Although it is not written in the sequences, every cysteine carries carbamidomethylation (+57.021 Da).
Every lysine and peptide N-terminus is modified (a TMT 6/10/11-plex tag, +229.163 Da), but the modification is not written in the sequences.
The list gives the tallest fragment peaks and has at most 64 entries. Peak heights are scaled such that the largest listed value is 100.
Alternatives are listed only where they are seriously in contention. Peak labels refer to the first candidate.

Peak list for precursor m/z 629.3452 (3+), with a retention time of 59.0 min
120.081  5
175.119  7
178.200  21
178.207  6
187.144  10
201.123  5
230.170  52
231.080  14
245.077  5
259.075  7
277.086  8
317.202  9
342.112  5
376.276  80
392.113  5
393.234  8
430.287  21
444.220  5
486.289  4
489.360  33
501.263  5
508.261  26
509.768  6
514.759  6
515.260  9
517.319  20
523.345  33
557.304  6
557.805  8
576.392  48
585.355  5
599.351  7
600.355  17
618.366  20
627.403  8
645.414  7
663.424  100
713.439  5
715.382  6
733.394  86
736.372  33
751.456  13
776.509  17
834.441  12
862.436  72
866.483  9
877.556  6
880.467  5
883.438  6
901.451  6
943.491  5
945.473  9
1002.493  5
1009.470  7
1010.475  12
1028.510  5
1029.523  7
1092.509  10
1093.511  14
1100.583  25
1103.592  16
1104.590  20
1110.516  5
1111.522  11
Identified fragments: 201.123 = LS internal, 230.170 = cleaved tag, 245.077 = DE internal, 259.075 = EM[Oxidation]-H2O internal, 277.086 = EM[Oxidation] internal, 317.202 = b1, 376.276 = y1, 392.113 = DEM[Oxidation] internal, 430.287 = b2, 489.360 = y2, 517.319 = b3, 576.392 = y3, 600.355 = b4-H2O, 618.366 = b4, 645.414 = y4-H2O, 663.424 = y4, 715.382 = b5-H2O, 733.394 = b5, 776.509 = y5, 834.441 = a6, 862.436 = b6, 877.556 = y6, 945.473 = b7-CH4SO, 1009.470 = b7, 1092.509 = b8-H2O, 1110.516 = b8
Putative peptide: SLSTDEM[Oxidation]TLSSLK, high, 99%
Molecular formula: C74[13C]8H142N16[15N]2O29S | Monoisotopic mass: 1885.0120 Da | Precursor error: +0.9 ppm | Intensity explained: 62% | Bond coverage: 12 of 12 | Protein: Dihydropyrimidine dehydrogenase [NADP(+)] (Dpyd, Q8CHR6) | Position in protein: 260-272 | Taxon: Mus musculus | Observed mass: 1885.014 Da

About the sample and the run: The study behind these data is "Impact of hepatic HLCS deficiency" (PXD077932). The sample was obtained from Mus musculus. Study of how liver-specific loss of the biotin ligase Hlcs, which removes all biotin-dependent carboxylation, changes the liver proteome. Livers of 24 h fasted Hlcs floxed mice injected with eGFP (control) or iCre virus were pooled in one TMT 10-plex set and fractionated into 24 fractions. Conditions of this sample: run type: fraction series; material: liver; genotype: Hlcs floxed; time: 24 h fasted; tmt mix: eGFP-injected control and iCre-injected Hlcs liver knockout; fraction: 3. The digest was prepared with trypsin. MS instrument: Orbitrap Fusion Lumos | fragmentation: HCD.